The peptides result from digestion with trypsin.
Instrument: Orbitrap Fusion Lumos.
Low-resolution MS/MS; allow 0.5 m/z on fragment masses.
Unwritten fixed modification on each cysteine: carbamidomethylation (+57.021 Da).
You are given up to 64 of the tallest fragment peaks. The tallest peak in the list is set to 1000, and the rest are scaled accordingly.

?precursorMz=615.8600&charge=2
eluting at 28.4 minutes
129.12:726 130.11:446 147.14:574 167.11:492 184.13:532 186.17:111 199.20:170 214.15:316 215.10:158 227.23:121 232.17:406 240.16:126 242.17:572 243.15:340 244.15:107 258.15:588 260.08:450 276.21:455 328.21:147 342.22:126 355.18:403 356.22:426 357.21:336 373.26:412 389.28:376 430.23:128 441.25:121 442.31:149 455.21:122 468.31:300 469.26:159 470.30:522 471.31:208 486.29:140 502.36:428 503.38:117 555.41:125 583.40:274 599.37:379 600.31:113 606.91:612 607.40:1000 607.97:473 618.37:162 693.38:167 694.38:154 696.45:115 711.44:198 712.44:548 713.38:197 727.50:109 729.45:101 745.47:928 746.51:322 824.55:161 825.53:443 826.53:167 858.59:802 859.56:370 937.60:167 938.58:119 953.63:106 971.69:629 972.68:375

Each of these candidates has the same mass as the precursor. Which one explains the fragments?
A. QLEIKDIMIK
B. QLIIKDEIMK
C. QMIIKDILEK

Answer: C

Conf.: high, 99%
Peak labels: y1 at 147.14; y2 at 276.21; y3 at 389.28; y4 at 502.36; y6 at 745.47; y7 at 858.59; y8 at 971.69; b2 at 260.08; b3 at 373.26; b4 at 486.29; b6 at 729.45; y1-H2O at 129.12; y6-H2O at 727.50; y8-H2O at 953.63; b2-H2O at 242.17; b3-H2O at 355.18; b3-NH3 at 356.22; b4-H2O at 468.31; b6-H2O at 711.44; b7-H2O at 824.55; b8-H2O at 937.60; a2 at 232.17; precursor-H2O^2+ at 606.91; y4 iso1 at 503.38; y6 iso1 at 746.51; y7 iso1 at 859.56; y8 iso1 at 972.68